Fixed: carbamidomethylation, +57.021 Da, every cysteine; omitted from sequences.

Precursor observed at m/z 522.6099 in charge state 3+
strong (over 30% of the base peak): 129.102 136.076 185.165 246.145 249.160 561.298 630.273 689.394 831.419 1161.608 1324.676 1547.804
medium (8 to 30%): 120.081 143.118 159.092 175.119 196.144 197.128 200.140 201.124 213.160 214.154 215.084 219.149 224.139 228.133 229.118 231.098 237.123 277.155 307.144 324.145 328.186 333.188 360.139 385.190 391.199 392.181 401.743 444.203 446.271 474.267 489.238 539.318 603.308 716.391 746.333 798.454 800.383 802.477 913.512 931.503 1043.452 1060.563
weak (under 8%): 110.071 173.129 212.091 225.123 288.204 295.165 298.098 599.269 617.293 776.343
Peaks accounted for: 175.119 is y1 +R, 333.188 is y3 +AS, 446.271 is y4 +L, 561.298 is y5 +D, 689.394 is y6 +K, 802.477 is y7 +I, 401.743 is y7(2+), 1060.563 is y9 +EE, 1161.608 is y10 +T, 1324.676 is y11 +Y, 913.512 is y8-H2O, 224.139 is b2-H2O, 225.123 is b2-NH3, 489.238 is b4-NH3, 617.293 is b5-H2O, 746.333 is b6-H2O, 214.154 is a2, 360.139 is int TEE, 136.076 is Y immonium
Interpretation: QLYTEEIKDLASR - 99%
Molecular formula: C68H112N18O24
Theoretical neutral mass: 1564.8097 Da
Error: -1.2 ppm
Bond coverage: 9 of 12
Organism: Nematostella vectensis
Observed mass: 1564.808 Da
Order not fixed by the main ion series: Q1-L2, A11-S12

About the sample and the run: Sampled organism(s): Nematostella vectensis. Protease: trypsin. Mass spectrometer: Q Exactive. Charge deconvolution was applied to those fragments whose charge was readable.